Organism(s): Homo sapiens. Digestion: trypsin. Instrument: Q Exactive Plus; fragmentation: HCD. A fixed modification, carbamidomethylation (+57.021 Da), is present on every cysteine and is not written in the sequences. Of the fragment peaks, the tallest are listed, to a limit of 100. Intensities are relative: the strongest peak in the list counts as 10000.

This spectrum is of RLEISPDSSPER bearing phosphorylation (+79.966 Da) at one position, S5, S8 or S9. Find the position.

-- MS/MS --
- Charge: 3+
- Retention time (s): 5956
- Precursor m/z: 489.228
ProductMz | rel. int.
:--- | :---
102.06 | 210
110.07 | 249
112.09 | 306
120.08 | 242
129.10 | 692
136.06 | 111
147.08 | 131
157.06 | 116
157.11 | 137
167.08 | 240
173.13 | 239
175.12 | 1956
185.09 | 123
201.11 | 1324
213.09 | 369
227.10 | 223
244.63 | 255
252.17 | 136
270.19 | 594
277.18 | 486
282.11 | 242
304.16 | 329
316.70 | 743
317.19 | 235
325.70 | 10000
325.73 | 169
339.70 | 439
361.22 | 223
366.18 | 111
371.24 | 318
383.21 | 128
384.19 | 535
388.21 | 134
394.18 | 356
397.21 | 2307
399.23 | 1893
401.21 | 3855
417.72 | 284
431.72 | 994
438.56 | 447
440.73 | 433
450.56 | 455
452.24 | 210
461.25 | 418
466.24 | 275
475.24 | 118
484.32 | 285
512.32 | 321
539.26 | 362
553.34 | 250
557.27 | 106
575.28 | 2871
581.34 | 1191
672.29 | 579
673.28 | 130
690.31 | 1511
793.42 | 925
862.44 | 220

The location is S5: RLEIS[Phospho]PDSSPER. The fragment evidence, y7^2 at 394.18, y5 at 575.28 and y6 at 690.31, agrees with S5 but not with S8. A fit to y7^2 at 394.18, y5 at 575.28 and y6 at 690.31 is obtained with S5 and not with S9.

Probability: 99%
Ion assignments: y1 at 175.12, y2 at 304.16, y3 at 401.21, y3^2 at 201.11, y4^2 at 244.63, y5 at 575.28, y6 at 690.31, y7^2 at 394.18, b2 at 270.19, b3 at 399.23, b4 at 512.32, y1-H2O at 157.11, y3-H2O at 383.21, y3-NH3 at 384.19, y5-H2O at 557.27, y6-H2O at 672.29, y6-NH3 at 673.28, b5-H3PO4 at 581.34, b6-H3PO4^2 at 339.70, b7-H3PO4 at 793.42, b7-H3PO4^2 at 397.21, b8-H3PO4^2 at 440.73, a3 at 371.24, a4 at 484.32, internal SP-H2O at 167.08, internal SP at 185.09, internal PD at 213.09, internal PE at 227.10, imm. E at 102.06, imm. R-NH3 at 112.09